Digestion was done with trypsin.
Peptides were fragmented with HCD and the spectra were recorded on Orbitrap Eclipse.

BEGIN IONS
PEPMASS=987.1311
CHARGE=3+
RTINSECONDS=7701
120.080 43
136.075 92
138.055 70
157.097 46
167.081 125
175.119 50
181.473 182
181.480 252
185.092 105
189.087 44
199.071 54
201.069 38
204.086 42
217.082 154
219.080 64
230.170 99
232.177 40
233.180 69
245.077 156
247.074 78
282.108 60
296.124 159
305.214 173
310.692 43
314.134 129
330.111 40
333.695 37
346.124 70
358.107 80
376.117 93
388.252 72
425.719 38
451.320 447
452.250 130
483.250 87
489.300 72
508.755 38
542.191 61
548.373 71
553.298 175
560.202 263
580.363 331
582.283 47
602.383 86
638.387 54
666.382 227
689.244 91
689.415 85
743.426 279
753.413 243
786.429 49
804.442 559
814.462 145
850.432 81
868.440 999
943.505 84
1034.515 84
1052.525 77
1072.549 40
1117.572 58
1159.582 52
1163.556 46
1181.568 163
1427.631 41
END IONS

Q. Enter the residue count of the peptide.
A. Peptide length = 20 residues.

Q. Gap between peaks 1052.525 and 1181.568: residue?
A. Difference 129.043, in line with glutamate (E) (residue mass 129.043).

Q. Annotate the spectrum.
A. 451.320 -> y1+ | 580.363 -> y2+ | 743.426 -> y3+ | 814.462 -> y4+ | 943.505 -> y5+ | 1072.549 -> y6+ | 1159.582 -> y7+ | 452.250 -> b1+ | 553.298 -> b2+ | 666.382 -> b3+ | 753.413 -> b4+ | 868.440 -> b5+ | 1052.525 -> b7+ | 1181.568 -> b8+ | 1427.631 -> b10+ | 489.300 -> b2-CH4SO+ | 602.383 -> b3-CH4SO+ | 689.415 -> b4-CH4SO+ | 804.442 -> b5-CH4SO+ | 850.432 -> b5-H2O+ | 1034.515 -> b7-H2O+ | 1117.572 -> b8-CH4SO+ | 1163.556 -> b8-H2O+ | 638.387 -> a3+ | 157.097 -> int. PS-CO | 167.081 -> int. PS-H2O | 185.092 -> int. PS | 189.087 -> int. SE-CO | 199.071 -> int. SE-H2O | 201.069 -> int. MS-H2O | 217.082 -> int. SE | 219.080 -> int. MS | 245.077 -> int. DE | 247.074 -> int. MD | 296.124 -> int. PSE-H2O | 314.134 -> int. PSE | 346.124 -> int. SEE | 358.107 -> int. EMD-H2O | 376.117 -> int. EMD | 560.202 -> int. PSEMD | 689.244 -> int. PSEMDE | 136.075 -> immonium Y | 305.214 -> intact tag

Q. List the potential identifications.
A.
- (tmtpro)-M(ox)TLSDPSEMDELMSEEAYEK(tmtpro) (confidence 99%)